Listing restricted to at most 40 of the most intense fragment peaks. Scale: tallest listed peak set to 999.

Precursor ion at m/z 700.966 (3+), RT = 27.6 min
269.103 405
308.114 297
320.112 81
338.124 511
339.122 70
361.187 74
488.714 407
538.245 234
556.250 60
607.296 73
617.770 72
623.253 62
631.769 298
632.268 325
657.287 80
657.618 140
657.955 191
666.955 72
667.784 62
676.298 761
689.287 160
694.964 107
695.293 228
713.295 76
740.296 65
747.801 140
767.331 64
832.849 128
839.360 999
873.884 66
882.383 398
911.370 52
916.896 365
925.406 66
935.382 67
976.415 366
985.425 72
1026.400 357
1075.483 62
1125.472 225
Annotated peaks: 839.360 is y6 | 676.298 is y5 | 338.124 is b3 | 488.714 is y7(2+) | 269.103 is b2 | 882.383 is y15(2+) | 976.415 is y7 | 916.896 is y16(2+) | 1026.400 is b10 | 632.268 is b12(2+) M+1 | 631.769 is b12(2+) | 538.245 is y8(2+) | 695.293 is parent-NH3(3+) | 1125.472 is b11 | 657.955 is y17(3+) M+2 | 657.618 is y17(3+) M+1 | 747.801 is y12(2+) | 832.849 is y14(2+) | 694.964 is parent-H2O(3+) | 320.112 is b3-H2O | 657.287 is y17(3+) | 713.295 is b13(2+) | 607.296 is b6 | 985.425 is y17(2+) | 935.382 is b16(2+) | 873.884 is y15-NH3(2+) | 767.331 is b7 | 667.784 is y11(2+) | 1075.483 is y8 | 911.370 is b9
Leading candidate: MHS(-h2o)VGIC(cam)GSDVHYWEEGR
Chance of being right: 90%
Runners-up: nothing close
PTMs: dehydration on S3 and carbamidomethylation on C7
Monoisotopic mass: 2099.8942 Da
Matched intensity: 88%
Bonds covered: 12 of 17
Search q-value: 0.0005

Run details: The sample: organism: Macaca fascicularis; material: sperm. Protease used: trypsin. Analysis was carried out on timsTOF Pro.